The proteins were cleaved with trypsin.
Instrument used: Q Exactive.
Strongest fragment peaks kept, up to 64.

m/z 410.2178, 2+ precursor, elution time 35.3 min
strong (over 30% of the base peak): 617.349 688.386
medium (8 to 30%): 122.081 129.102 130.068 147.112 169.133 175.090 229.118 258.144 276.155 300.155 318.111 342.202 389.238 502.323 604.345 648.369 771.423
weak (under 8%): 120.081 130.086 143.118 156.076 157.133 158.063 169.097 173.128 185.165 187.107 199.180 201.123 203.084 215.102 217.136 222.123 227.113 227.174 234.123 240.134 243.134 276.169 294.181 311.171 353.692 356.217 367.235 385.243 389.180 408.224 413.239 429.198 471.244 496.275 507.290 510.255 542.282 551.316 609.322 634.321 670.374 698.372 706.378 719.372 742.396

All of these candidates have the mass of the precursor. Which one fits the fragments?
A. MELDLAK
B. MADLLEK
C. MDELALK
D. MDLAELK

Choose B, MADLLEK. The matched b and y ions number 2 for A, 8 for B, 2 for C and 3 for D.

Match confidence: 0.99
Fragment ions: 147.112 (y1) | 276.155 (y2) | 389.238 (y3) | 502.323 (y4) | 617.349 (y5) | 688.386 (y6) | 203.084 (b2) | 318.111 (b3) | 129.102 (y1-H2O) | 130.086 (y1-NH3) | 258.144 (y2-H2O) | 670.374 (y6-H2O) | 175.090 (a2) | 199.180 (internal-LL-CO) | 201.123 (internal-DL-CO) | 227.174 (internal-LL) | 229.118 (internal-DL) | 243.134 (internal-LE) | 300.155 (internal-ADL) | 342.202 (internal-DLL) | 356.217 (internal-LLE) | 413.239 (internal-ADLL) | 471.244 (internal-DLLE)